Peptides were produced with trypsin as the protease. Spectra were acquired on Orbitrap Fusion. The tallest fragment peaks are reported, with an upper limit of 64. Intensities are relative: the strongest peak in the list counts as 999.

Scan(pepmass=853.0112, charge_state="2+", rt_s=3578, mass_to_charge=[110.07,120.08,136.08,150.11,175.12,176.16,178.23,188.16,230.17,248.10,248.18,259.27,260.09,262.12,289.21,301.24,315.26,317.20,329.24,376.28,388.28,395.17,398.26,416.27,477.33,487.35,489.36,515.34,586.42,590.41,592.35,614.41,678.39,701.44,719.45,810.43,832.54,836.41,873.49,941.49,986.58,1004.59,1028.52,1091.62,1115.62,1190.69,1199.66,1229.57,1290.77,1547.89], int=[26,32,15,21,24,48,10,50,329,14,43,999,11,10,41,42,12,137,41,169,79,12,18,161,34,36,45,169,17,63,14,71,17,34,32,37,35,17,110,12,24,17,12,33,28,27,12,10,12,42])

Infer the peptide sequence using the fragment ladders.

The precursor at m/z 853.0112, charge 2+, has a neutral mass of 1704.008 Da.

The y series is read from the C-terminus and starts from water plus a proton (19.018):
y1 376.28: +357.26 = K(+229.16)
y2 489.36: +113.08 = L/I
y3 590.41: +101.05 = T
y4 719.45: +129.04 = E
y5 832.54: +113.09 = L/I
y7 1004.59: +172.05 = a gap, perhaps D + G
y8 1091.62: +87.03 = S
y9 1190.69: +99.07 = V
Going from the last y ion to the whole peptide (MH+): 514.33 = a gap, perhaps E + R, or V + W, after taking off the terminal +229.16

b series, N-terminal residue first, counted from a proton (1.007):
b1 317.20: +316.19 = S with the terminal +229.16
b2 416.27: +99.07 = V
b3 515.34: +99.07 = V
b4 614.41: +99.07 = V
b5 701.44: +87.03 = S
b7 873.49: +172.05 = a gap, perhaps D + G
b8 986.58: +113.09 = L/I
b9 1115.62: +129.04 = E
Gap between the last b ion and the whole peptide (MH+, less water): 571.38 = unidentified residues

Putting the steps together: (+229.16)-SVVVS{172.05}LETLK(+229.16). This is not a full sequence. Mass does not tell L from I, so L stands for either.

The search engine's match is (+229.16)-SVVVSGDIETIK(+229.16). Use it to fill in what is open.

Gap 172.05 -> GD (172.048)
The whole peptide comes to 1704.007 Da, against 1704.008 measured.

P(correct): 0.99
Fragment annotation: [(230.17, "whole tag"), (260.09, "int(SGD)"), (289.21, "a(1)"), (317.20, "b(1)"), (376.28, "y(1)"), (388.28, "a(2)"), (398.26, "b(2)-18"), (416.27, "b(2)"), (487.35, "a(3)"), (489.36, "y(2)"), (515.34, "b(3)"), (586.42, "a(4)"), (590.41, "y(3)"), (614.41, "b(4)"), (701.44, "b(5)"), (719.45, "y(4)"), (832.54, "y(5)"), (873.49, "b(7)"), (986.58, "b(8)"), (1004.59, "y(7)"), (1091.62, "y(8)"), (1115.62, "b(9)"), (1190.69, "y(9)")]